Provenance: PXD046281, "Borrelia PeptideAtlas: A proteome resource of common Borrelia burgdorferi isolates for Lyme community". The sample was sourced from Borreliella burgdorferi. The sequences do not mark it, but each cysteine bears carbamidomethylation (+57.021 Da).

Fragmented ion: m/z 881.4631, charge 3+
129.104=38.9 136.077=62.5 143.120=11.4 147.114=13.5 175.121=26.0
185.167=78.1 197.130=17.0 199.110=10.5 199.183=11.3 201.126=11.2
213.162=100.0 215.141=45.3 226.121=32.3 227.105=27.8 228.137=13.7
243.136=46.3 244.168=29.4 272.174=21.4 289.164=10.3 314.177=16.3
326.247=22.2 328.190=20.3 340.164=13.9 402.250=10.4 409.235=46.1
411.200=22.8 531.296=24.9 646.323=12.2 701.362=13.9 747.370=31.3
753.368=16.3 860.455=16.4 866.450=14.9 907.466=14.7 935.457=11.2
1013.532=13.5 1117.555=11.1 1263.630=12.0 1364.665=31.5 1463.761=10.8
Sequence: VLLVDLDPQNAVTSYFITQDHPR via the M+1 peak - 0.55 or VLLVDLDPQN[+0.9840]AVTSYFITQDHPR - 0.25 or VLLVDLDPQ[+0.9840]NAVTSYFITQDHPR - 0.10
Precursor neutral mass: 2641.367 Da (M+1 peak)
Ions assigned (top candidate): 136.077 imm(Y) | 175.121 y1 | 185.167 a2 | 197.130 int IT-18 | 201.126 int VT | 213.162 b2 | 215.141 int IT | 226.121 int PQ | 272.174 y2 | 326.247 b3 | 328.190 int LVD | 340.164 int PQN | 409.235 y3 | 411.200 int PQNA | 753.368 y6 | 866.450 y7 | 1013.532 y8 | 1263.630 y10 | 1364.665 y11 | 1463.761 y12